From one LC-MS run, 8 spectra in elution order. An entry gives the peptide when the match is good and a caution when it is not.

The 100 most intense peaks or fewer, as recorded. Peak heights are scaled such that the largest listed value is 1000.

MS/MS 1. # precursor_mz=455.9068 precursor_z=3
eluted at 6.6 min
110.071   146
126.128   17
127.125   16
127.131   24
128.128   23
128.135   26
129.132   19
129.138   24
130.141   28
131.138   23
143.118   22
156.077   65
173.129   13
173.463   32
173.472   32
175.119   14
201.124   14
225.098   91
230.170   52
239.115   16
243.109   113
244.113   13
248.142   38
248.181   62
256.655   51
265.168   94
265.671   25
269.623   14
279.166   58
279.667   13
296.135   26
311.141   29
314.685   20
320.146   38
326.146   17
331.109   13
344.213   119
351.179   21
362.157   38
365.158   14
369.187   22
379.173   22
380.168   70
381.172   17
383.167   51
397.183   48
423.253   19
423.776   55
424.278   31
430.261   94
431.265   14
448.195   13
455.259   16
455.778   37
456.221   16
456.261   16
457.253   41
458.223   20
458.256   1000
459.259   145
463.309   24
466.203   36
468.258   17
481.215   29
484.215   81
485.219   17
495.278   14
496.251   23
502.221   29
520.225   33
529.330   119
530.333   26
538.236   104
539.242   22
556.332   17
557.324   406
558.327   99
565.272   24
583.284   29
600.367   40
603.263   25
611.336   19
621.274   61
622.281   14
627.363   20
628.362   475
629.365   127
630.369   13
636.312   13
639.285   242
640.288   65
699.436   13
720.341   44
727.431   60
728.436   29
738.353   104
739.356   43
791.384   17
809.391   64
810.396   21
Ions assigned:
  156.08 y1 +H
  243.11 y2 +S
  380.17 y3 +H
  481.22 y4 +T
  538.24 y5 +G
  269.62 y5^2
  639.29 y6 +T
  320.15 y6^2
  738.35 y7 +V
  809.39 y8 +A
  344.21 b1 +[TMT6plex]-N
  458.26 b2 +N
  557.32 b3 +V
  628.36 b4 +A
  727.43 b5 +V
  225.10 y2-18
  362.16 y3-18
  520.23 y5-18
  621.27 y6-18
  311.14 y6-18^2
  720.34 y7-18
  791.38 y8-18
  611.34 b4-17
  430.26 a2
  529.33 a3
  600.37 a4
  699.44 a5
  173.13 int(VT-28)
  201.12 int(VT)
  239.12 int(TH)
  296.14 int(GTH)
  326.15 int(THS)
  383.17 int(GTHS)
  397.18 int(TGTH)
  110.07 immonium H
  230.17 whole tag
  126.13 tag reporter
  127.13 tag reporter
  127.13 tag reporter
  128.13 tag reporter
  128.14 tag reporter
  129.13 tag reporter
  129.14 tag reporter
  130.14 tag reporter
  131.14 tag reporter
  244.11 y2 M+1
  381.17 y3 M+1
  431.27 a2 M+1
  459.26 b2 M+1
  530.33 a3 M+1
  539.24 y5 M+1
  558.33 b3 M+1
  622.28 y6-18 M+1
  629.37 b4 M+1
  630.37 b4 M+2
  640.29 y6 M+1
  728.44 b5 M+1
  739.36 y7 M+1
  810.40 y8 M+1
Ranking: {"[TMT6plex]-NNVAVTGTHSH": "secure, 99%"}
Intensity explained: 80%
Bonds covered: 10 of 10
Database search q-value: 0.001
Species: Chaetomium thermophilum
Cleavage: one end was not made by the enzyme

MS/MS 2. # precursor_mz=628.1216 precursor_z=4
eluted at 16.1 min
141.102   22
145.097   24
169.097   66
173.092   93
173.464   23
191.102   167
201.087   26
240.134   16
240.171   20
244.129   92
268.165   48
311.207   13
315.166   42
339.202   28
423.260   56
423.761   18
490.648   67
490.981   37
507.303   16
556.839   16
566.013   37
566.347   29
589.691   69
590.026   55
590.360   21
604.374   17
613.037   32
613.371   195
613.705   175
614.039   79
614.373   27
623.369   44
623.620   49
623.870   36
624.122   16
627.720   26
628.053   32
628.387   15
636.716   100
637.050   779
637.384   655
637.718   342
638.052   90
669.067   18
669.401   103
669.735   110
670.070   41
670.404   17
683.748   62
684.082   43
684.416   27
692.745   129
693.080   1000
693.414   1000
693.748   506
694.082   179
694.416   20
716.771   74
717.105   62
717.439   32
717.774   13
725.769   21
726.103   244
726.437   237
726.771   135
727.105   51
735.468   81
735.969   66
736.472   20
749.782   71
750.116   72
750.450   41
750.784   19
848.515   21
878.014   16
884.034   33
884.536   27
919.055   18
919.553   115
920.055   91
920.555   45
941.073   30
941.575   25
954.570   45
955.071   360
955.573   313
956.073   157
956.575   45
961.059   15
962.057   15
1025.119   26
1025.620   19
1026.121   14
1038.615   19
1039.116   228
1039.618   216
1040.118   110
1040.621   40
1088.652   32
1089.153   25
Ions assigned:
  191.10 y2 +TA
  423.26 b3^2 +[TMT6plex]-K[TMT6plex]EE
  507.30 b5^2 +PA
  556.84 b6^2 +V
  735.47 b7^2 +K[TMT6plex]
  490.65 b7^3
  848.52 b9^2 +PE
  566.01 b9^3
  884.03 b10^2 +A
  589.69 b10^3
  919.55 b11^2 +A
  613.37 b11^3
  955.07 b12^2 +A
  637.05 b12^3
  669.40 b13^3 +P
  1039.12 b14^2 +A
  693.08 b14^3
  1088.65 b15^2 +V
  726.10 b15^3
  749.78 b16^3 +A
  173.09 y2-18
  244.13 y3-18
  315.17 y4-18
  623.37 prec-18^4
  623.62 prec-17^4
  141.10 int(PA-28)
  169.10 int(PA)
  201.09 int(EA)
  240.13 int(AAP)
  268.17 int(PAV)
  339.20 int(APAV)
  423.76 b3^2 M+1
  490.98 b7^3 M+1
  566.35 b9^3 M+1
  590.03 b10^3 M+1
  590.36 b10^3 M+2
  613.71 b11^3 M+1
  614.04 b11^3 M+2
  614.37 b11^3 M+3
  623.87 prec-17^4 M+1
  624.12 prec-17^4 M+2
  637.38 b12^3 M+1
  637.72 b12^3 M+2
  638.05 b12^3 M+3
  669.74 b13^3 M+1
  670.07 b13^3 M+2
  670.40 b13^3 M+3
  693.41 b14^3 M+1
  693.75 b14^3 M+2
  694.08 b14^3 M+3
  726.44 b15^3 M+1
  726.77 b15^3 M+2
  727.11 b15^3 M+3
  735.97 b7^2 M+1
  736.47 b7^2 M+2
  750.12 b16^3 M+1
  750.45 b16^3 M+2
  750.78 b16^3 M+3
  884.54 b10^2 M+1
  920.06 b11^2 M+1
  920.56 b11^2 M+2
  955.57 b12^2 M+1
  956.07 b12^2 M+2
  956.58 b12^2 M+3
  1039.62 b14^2 M+1
  1040.12 b14^2 M+2
  1040.62 b14^2 M+3
  1089.15 b15^2 M+1
Ranking: {"[TMT6plex]-K[TMT6plex]EEPAVK[TMT6plex]PEAAAPAVAATA isolated at M+1": "secure, 99%"}
Intensity explained: 90%
Bonds covered: 13 of 18
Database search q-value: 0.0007
Species: Chaetomium thermophilum

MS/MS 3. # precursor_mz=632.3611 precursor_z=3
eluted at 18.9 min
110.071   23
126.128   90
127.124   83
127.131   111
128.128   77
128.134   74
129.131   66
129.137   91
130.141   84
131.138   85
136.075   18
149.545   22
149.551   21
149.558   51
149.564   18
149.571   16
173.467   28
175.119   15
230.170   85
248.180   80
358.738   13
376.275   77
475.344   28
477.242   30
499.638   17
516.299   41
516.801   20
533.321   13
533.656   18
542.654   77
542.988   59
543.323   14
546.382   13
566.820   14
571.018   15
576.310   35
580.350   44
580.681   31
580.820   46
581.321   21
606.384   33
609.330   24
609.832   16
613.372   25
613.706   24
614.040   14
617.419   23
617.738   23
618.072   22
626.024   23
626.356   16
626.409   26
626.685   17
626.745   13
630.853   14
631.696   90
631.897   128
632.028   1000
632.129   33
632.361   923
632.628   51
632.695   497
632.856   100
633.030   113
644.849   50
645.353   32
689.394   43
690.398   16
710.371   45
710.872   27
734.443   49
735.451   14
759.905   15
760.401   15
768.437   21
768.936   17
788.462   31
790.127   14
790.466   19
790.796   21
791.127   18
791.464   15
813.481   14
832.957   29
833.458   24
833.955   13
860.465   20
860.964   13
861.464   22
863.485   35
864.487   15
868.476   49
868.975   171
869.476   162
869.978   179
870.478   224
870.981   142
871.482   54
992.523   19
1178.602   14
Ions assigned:
  376.28 y1 +K[TMT6plex]
  475.34 y2 +V
  606.38 y3 +M
  734.44 y5 +GA
  863.49 y6 +E
  992.52 y7 +E
  1178.60 y8 +W
  768.44 y9^2 +K[TMT6plex]
  358.74 b2^2 +[TMT6plex]-EK[TMT6plex]
  516.30 b4^2 +WE
  580.82 b5^2 +E
  609.33 b6^2 +G
  644.85 b7^2 +A
  710.37 b8^2 +M
  759.91 b9^2 +V
  626.02 prec-18^3
  632.03 prec^3
  230.17 whole tag
  126.13 tag reporter
  127.12 tag reporter
  127.13 tag reporter
  128.13 tag reporter
  128.13 tag reporter
  129.13 tag reporter
  129.14 tag reporter
  130.14 tag reporter
  131.14 tag reporter
  516.80 b4^2 M+1
  581.32 b5^2 M+1
  609.83 b6^2 M+1
  626.36 prec-18^3 M+1
  626.69 prec-18^3 M+2
  632.36 prec^3 M+1
  632.70 prec^3 M+2
  633.03 prec^3 M+3
  645.35 b7^2 M+1
  710.87 b8^2 M+1
  735.45 y5 M+1
  760.40 b9^2 M+1
  768.94 y9^2 M+1
  864.49 y6 M+1
Ranking: {"[TMT6plex]-EK[TMT6plex]WEEGAMVK[TMT6plex] isolated at M+1": "secure, 99%"}
Intensity explained: 62%
Bonds covered: 9 of 9
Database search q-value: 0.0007
Species: Chaetomium thermophilum

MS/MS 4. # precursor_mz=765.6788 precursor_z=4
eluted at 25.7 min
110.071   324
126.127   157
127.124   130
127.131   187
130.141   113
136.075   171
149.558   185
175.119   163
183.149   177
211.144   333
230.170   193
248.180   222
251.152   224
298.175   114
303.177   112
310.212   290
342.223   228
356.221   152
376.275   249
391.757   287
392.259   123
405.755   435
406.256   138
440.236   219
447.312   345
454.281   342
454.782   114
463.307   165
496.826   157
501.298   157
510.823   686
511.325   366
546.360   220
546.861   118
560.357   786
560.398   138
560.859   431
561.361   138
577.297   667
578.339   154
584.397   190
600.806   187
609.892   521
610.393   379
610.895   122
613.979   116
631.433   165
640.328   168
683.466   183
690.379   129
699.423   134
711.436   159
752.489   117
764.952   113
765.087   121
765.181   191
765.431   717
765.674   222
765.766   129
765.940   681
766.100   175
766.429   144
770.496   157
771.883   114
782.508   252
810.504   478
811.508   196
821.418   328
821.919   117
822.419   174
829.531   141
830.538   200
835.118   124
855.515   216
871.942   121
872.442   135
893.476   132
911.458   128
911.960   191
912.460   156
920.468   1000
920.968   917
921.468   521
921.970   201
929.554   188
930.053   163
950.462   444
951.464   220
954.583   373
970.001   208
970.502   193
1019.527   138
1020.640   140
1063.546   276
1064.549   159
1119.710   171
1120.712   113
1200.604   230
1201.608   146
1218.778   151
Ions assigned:
  175.12 y1 +R
  303.18 y2 +Q
  440.24 y3 +H
  577.30 y4 +H
  690.38 y5 +I
  821.42 y6 +M
  950.46 y7 +E
  1063.55 y8 +L
  1200.60 y9 +H
  600.81 y9^2
  771.88 y12^2 +NLD
  871.94 y14^2 +TV
  920.47 y15^2 +P
  613.98 y15^3
  970.00 y16^2 +V
  1019.53 y17^2 +V
  501.30 b2 +[TMT6plex]-RD
  251.15 b2^2
  711.44 b4 +PL
  356.22 b4^2
  810.50 b5 +V
  405.76 b5^2
  454.28 b6^2 +P
  1020.64 b7 +L
  510.82 b7^2
  1119.71 b8 +V
  560.36 b8^2
  1218.78 b9 +V
  609.89 b9^2
  929.55 b15^2
  911.46 y15-18^2
  911.96 y15-17^2
  782.51 a5
  765.18 prec^4
  183.15 int(PL-28)
  211.14 int(PL)
  298.18 int(VPT)
  310.21 int(PLV)
  640.33 int(PTVNLD)
  110.07 immonium H
  230.17 whole tag
  126.13 tag reporter
  127.12 tag reporter
  127.13 tag reporter
  130.14 tag reporter
  406.26 b5^2 M+1
  454.78 b6^2 M+1
  511.33 b7^2 M+1
  560.86 b8^2 M+1
  561.36 b8^2 M+2
  610.39 b9^2 M+1
  610.90 b9^2 M+2
  765.43 prec^4 M+1
  765.67 prec^4 M+2
  811.51 b5 M+1
  822.42 y6 M+1
  872.44 y14^2 M+1
  912.46 y15-17^2 M+1
  920.97 y15^2 M+1
  921.47 y15^2 M+2
  921.97 y15^2 M+3
  930.05 b15^2 M+1
  951.46 y7 M+1
  970.50 y16^2 M+1
  1064.55 y8 M+1
  1120.71 b8 M+1
  1201.61 y9 M+1
Ranking: {"[TMT6plex]-RDPLVPLVVPTVNLDHLEMIHHQR isolated at M+2": "secure, 99%"}
Intensity explained: 74%
Bonds covered: 18 of 23
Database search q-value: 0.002
Species: Chaetomium thermophilum

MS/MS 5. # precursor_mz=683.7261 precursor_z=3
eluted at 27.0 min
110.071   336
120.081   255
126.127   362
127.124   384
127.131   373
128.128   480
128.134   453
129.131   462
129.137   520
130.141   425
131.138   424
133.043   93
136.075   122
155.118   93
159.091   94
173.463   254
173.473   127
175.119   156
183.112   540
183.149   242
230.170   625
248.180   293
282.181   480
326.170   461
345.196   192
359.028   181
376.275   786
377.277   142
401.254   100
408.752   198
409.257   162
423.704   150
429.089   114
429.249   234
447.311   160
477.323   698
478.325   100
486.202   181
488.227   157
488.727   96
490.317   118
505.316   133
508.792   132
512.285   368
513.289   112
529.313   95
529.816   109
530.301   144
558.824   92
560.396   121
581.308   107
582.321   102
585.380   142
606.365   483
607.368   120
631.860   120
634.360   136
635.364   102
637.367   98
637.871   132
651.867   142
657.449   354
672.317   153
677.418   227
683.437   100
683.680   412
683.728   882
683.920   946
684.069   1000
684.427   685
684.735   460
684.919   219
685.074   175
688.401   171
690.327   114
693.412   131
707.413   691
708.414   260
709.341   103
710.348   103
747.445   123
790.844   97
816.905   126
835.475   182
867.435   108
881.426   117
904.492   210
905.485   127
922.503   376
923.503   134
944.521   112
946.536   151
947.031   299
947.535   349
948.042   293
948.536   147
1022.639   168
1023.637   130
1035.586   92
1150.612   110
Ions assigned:
  376.28 y1 +K[TMT6plex]
  505.32 y2 +E
  634.36 y3 +E
  747.45 y4 +L
  408.75 b3^2 +[TMT6plex]-K[TMT6plex]ND
  529.82 b5^2 +LE
  159.09 immonium W
  230.17 whole tag
  126.13 tag reporter
  127.12 tag reporter
  127.13 tag reporter
  128.13 tag reporter
  128.13 tag reporter
  129.13 tag reporter
  129.14 tag reporter
  130.14 tag reporter
  131.14 tag reporter
  377.28 y1 M+1
  409.26 b3^2 M+1
  635.36 y3 M+1
Ranking: {"[TMT6plex]-K[TMT6plex]NDLEGWLEEK[TMT6plex] isolated at M+1": "probable, 85%"}
Intensity explained: 26%
Bonds covered: 6 of 10
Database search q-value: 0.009
Species: Chaetomium thermophilum

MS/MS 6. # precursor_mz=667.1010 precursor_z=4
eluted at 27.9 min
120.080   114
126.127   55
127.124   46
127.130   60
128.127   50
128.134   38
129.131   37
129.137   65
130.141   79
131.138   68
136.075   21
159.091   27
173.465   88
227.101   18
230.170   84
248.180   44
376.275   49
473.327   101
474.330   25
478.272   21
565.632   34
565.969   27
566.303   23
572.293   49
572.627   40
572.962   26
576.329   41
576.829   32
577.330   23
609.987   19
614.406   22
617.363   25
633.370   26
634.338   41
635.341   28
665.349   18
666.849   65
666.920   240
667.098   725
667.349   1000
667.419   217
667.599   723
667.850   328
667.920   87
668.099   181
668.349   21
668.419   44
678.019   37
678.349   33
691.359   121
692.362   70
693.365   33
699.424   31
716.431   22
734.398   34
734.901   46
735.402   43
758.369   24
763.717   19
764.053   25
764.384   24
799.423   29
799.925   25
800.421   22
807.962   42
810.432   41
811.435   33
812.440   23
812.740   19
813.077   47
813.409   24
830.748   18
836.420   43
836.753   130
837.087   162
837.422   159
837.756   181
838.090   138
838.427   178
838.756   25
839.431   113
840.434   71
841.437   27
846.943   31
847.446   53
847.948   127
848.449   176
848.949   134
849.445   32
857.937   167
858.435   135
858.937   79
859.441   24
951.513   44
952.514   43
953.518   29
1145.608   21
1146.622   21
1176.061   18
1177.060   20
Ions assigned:
  376.28 y1 +K[TMT6plex]
  665.35 y3 +C[Carbamidomethyl]E
  576.33 y5^2 +K[TMT6plex]E
  857.94 y10^2
  572.29 y10^3
  609.99 y11^3 +L
  678.02 y13^3 +GF
  763.72 y16^3 +GAE
  634.34 b4
  691.36 b5 +G
  951.51 b7 +FL
  667.10 prec^4
  120.08 immonium F
  230.17 whole tag
  126.13 tag reporter
  127.12 tag reporter
  127.13 tag reporter
  128.13 tag reporter
  128.13 tag reporter
  129.13 tag reporter
  129.14 tag reporter
  130.14 tag reporter
  131.14 tag reporter
  572.63 y10^3 M+1
  572.96 y10^3 M+2
  576.83 y5^2 M+1
  577.33 y5^2 M+2
  635.34 b4 M+1
  667.35 prec^4 M+1
  667.60 prec^4 M+2
  667.85 prec^4 M+3
  678.35 y13^3 M+1
  692.36 b5 M+1
  693.37 b5 M+2
  764.05 y16^3 M+1
  764.38 y16^3 M+2
  858.44 y10^2 M+1
  858.94 y10^2 M+2
  859.44 y10^2 M+3
  952.51 b7 M+1
  953.52 b7 M+2
Ranking: {"[TMT6plex]-FGAEGFLPESLDK[TMT6plex]EC[Carbamidomethyl]EK[TMT6plex] with a sodium ion in place of a proton (+21.982 Da) (unlocalised)": "probable, 90%"}
Species: Chaetomium thermophilum

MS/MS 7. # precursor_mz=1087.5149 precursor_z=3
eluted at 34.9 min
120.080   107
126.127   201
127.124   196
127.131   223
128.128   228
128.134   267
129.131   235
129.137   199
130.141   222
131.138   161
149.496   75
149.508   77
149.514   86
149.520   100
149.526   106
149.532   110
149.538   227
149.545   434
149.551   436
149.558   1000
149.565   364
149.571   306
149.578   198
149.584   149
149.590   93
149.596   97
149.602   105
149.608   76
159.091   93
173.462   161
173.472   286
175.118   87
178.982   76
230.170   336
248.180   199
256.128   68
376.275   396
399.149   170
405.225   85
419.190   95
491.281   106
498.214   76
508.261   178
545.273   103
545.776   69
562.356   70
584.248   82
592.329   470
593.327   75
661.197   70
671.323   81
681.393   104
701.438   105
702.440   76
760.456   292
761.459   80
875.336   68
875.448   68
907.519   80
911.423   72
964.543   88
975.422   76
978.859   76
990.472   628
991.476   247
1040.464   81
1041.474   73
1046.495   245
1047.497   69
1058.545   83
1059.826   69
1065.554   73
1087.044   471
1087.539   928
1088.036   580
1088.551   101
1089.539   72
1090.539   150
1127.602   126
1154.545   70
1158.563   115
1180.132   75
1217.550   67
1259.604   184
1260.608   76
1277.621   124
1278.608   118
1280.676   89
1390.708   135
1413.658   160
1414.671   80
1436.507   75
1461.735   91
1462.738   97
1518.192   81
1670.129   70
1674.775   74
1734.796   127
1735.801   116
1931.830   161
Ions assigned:
  175.12 y1 +R
  584.25 y4 +DM[Oxidation]F
  975.42 y7 +YID
  1217.55 y9 +LE
  491.28 b2 +[TMT6plex]-NF
  592.33 b3 +T
  875.45 b6 +PEG
  990.47 b7 +D
  1089.54 b8 +V
  1277.62 b10 +ST
  1390.71 b11 +I
  1461.74 b12 +A
  405.23 y3-64
  911.42 y7-64
  1040.46 y8-64
  1734.80 y14-64
  1158.56 b9-18
  1259.60 b10-18
  120.08 immonium F
  230.17 whole tag
  126.13 tag reporter
  127.12 tag reporter
  127.13 tag reporter
  128.13 tag reporter
  128.13 tag reporter
  129.13 tag reporter
  129.14 tag reporter
  130.14 tag reporter
  131.14 tag reporter
  593.33 b3 M+1
  991.48 b7 M+1
  1041.47 y8-64 M+1
  1090.54 b8 M+1
  1260.61 b10-18 M+1
  1462.74 b12 M+1
  1735.80 y14-64 M+1
Ranking: {"[TMT6plex]-NFTPEGDVSTIAPGTYYLEYIDDM[Oxidation]FR isolated at M+1": "secure, 99%"}
Intensity explained: 35%
Bonds covered: 12 of 25
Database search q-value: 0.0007
Species: Chaetomium thermophilum

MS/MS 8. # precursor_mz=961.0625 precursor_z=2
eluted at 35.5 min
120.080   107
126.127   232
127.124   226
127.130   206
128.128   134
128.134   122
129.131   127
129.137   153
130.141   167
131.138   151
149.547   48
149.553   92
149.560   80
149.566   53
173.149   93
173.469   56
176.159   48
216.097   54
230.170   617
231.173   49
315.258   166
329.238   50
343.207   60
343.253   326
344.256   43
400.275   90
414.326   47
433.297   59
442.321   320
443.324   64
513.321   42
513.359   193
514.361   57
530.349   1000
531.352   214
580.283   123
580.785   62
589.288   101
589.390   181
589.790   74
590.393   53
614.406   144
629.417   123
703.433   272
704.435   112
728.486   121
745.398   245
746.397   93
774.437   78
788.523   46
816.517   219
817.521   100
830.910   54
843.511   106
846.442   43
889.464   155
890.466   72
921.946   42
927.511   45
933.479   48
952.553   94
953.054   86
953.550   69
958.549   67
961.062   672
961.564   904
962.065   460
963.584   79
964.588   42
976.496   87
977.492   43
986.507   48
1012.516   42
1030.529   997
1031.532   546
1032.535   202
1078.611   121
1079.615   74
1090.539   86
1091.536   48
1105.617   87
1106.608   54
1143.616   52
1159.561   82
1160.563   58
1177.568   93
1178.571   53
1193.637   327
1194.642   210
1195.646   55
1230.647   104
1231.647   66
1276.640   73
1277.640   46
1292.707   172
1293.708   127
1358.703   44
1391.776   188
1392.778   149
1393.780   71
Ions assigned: -
Ranking: no confident match

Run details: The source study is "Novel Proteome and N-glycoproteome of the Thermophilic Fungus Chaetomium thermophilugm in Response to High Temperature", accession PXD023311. This sample is of Thermochaetoides thermophila origin. Experimental condition: strain: CGMCC 3.17990; material: mycelium; medium: CCM medium; time: 3 days growth; temperature: 30, 50 and 55 °C mixed in one TMT set; fraction: 15. The peptides come from proteins digested with trypsin. Spectra were recorded on Q Exactive Plus using HCD fragmentation.